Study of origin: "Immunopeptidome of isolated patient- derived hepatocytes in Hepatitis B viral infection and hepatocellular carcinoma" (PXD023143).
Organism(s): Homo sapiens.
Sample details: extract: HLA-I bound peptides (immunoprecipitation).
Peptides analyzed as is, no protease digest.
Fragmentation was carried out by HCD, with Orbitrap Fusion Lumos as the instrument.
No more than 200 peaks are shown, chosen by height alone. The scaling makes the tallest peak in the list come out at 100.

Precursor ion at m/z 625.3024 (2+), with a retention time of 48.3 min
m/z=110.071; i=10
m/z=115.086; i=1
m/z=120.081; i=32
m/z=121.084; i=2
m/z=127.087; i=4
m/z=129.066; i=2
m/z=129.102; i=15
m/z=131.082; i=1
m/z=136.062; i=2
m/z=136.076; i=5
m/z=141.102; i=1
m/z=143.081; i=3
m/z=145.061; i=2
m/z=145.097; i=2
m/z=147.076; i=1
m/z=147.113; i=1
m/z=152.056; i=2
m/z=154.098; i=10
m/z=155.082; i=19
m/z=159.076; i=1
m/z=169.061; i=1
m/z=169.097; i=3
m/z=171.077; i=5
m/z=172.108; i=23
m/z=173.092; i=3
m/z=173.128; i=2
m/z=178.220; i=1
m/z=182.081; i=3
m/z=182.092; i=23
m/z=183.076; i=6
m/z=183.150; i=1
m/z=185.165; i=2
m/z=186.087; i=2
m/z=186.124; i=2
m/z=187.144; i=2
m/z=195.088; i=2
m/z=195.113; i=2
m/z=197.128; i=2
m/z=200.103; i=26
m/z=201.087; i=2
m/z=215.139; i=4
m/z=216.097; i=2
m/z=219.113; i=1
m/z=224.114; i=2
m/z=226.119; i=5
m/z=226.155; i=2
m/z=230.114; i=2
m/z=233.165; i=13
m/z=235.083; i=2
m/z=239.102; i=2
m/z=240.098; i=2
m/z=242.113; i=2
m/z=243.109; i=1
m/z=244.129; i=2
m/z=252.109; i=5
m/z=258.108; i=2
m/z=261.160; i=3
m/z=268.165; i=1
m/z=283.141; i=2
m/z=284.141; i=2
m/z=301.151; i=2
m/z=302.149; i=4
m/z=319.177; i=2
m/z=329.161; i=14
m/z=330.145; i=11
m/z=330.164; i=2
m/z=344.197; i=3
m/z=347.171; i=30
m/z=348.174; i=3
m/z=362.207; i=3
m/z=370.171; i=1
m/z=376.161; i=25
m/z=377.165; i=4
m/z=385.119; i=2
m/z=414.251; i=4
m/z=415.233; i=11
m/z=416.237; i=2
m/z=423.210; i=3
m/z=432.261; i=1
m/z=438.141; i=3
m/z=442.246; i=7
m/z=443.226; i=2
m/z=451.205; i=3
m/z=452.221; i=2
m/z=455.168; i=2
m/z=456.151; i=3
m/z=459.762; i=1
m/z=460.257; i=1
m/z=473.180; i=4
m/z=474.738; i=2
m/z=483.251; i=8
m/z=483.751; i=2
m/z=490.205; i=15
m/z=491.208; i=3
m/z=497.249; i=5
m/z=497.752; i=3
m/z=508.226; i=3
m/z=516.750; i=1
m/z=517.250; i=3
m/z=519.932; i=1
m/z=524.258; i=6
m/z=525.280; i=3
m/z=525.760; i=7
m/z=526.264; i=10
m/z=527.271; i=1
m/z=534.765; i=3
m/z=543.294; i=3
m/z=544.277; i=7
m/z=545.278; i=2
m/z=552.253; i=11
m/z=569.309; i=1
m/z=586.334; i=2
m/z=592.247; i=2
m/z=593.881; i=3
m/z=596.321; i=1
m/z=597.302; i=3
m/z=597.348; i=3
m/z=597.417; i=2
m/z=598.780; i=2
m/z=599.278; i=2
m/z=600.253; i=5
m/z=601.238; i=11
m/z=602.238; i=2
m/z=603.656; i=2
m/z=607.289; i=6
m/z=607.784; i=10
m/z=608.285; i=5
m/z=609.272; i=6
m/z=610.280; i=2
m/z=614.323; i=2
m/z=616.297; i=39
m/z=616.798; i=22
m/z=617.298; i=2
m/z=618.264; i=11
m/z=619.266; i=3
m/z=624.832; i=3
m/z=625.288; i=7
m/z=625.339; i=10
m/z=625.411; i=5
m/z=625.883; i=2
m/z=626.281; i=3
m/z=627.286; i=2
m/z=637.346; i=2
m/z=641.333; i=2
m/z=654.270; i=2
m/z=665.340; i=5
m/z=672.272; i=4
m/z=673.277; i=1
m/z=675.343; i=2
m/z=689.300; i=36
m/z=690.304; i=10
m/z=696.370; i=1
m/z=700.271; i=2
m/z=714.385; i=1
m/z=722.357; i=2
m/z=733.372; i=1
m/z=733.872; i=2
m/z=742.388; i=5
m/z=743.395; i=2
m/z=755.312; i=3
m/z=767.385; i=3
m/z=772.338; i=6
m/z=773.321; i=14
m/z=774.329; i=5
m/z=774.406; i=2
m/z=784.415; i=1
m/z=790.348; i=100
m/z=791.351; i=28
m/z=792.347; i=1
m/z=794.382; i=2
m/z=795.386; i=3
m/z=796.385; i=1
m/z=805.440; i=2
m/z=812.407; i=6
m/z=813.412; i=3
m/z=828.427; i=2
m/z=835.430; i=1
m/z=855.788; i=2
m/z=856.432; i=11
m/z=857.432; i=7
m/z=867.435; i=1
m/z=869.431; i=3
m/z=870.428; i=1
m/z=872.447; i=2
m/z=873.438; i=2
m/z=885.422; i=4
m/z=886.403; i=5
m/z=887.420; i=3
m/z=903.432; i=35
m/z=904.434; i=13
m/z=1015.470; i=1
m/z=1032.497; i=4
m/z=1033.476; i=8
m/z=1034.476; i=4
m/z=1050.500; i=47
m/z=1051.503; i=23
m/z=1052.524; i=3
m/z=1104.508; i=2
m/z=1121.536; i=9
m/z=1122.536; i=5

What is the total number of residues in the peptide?
Length: 11 residues.

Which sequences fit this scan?
QAFITAQNHGY, probability 99%

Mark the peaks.
Imm-H (110.071), Imm-F (120.081), Imm-F isotope (121.084), Imm-Y (136.076), int(TA-CO) (145.097), int(TA-H2O) (155.082), a2 (172.108), int(TA) (173.092), y1 (182.081), b2-H2O (182.092), b2-NH3 (183.076), int(IT-CO) (187.144), int(HG) (195.088), int(IT-H2O) (197.128), b2 (200.103), int(IT) (215.139), int(AF) (219.113), int(NH-CO) (224.114), int(FI-CO) (233.165), y2 (239.102), int(QN) (243.109), int(NH) (252.109), int(FI) (261.160), int(TAQ-H2O) (283.141), int(TAQ) (301.151), a3 (319.177), b3-H2O (329.161), b3-NH3 (330.145), b3-H2O isotope (330.164), int(FIT-H2O) (344.197), b3 (347.171), b3 isotope (348.174), int(FIT) (362.207), y3 (376.161), y3 isotope (377.165), a4 (432.261), b4-H2O (442.246), b4-NH3 (443.226), int(AQNH) (451.205), y8²⁺ (452.221), b4 (460.257), y4-NH3 (473.180), y4 (490.205), y4 isotope (491.208), b9-H2O²⁺ (497.249), b9-H2O²⁺ isotope (497.752), y9-H2O²⁺ (516.750), b10²⁺ (534.765), b5-H2O (543.294), b5-NH3 (544.277), b5-NH3 isotope (545.278), y5-NH3 (601.238), y5-NH3 isotope (602.238), precursor-H2O²⁺ (616.297), precursor-H2O²⁺ isotope (616.798), precursor-H2O²⁺ 2nd isotope (617.298), y5 (618.264), y5 isotope (619.266), y6-NH3 (672.272), y6-NH3 isotope (673.277), y6 (689.300), y6 isotope (690.304), b7-H2O (742.388), b7-H2O isotope (743.395), y7-H2O (772.338), y7-NH3 (773.321), y7-NH3 isotope (774.329), y7 (790.348), y7 isotope (791.351), y7 2nd isotope (792.347), b8-H2O (856.432), b8-H2O isotope (857.432), y8-H2O (885.422), y8-NH3 (886.403), y8 (903.432), y8 isotope (904.434), y9-H2O (1032.497), y9-NH3 (1033.476), y9-NH3 isotope (1034.476), y9 (1050.500), y9 isotope (1051.503), y10-NH3 (1104.508), y10 (1121.536), y10 isotope (1122.536)

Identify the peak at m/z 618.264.
m/z 618.264 = y5; the last 5 residues (QNHGY), charge 1+.